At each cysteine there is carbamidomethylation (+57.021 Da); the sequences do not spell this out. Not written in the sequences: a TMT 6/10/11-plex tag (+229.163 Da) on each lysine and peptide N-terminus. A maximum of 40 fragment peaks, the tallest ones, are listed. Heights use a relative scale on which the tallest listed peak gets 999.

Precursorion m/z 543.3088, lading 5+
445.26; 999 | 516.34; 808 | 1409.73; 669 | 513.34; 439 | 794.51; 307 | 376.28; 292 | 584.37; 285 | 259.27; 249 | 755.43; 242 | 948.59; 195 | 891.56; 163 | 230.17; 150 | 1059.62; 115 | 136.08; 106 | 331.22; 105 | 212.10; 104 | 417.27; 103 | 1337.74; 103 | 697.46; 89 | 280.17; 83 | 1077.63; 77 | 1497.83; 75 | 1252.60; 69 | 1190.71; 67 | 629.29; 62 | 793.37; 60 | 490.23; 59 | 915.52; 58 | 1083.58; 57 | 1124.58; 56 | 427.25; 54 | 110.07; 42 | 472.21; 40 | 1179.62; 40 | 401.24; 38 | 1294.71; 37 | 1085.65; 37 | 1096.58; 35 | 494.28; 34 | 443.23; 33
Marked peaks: 376.28 y1, 513.34 y2, 584.37 y3, 697.46 y4, 794.51 y5, 891.56 y6, 948.59 y7, 1077.63 y8, 1190.71 y9, 1497.83 y12, 331.22 b1, 445.26 b2, 755.43 b5, 1409.73 b11, 1059.62 y8-18, 427.25 b2-18, 417.27 a2, 516.34 a3, 212.10 internal-PN, 110.07 Imm-H, 136.08 Imm-Y, 230.17 whole tag
Candidates: {"TNVPNIYAIGDIIEGPPLAHK, carrying a sodium ion in place of a proton (+21.982 Da) at an undetermined site": "90%"}
From protein: Dihydrolipoyl dehydrogenase (pdhD, P21880)

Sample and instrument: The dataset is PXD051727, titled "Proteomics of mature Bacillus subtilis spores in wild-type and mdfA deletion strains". In terms of species, the sample is from Bacillus subtilis PY79. Sample conditions: strain: PY79; material: mature spores; extract: high pH reversed-phase peptide fraction; fraction: 5. The sample was digested using trypsin. Analysis was carried out on Orbitrap Fusion.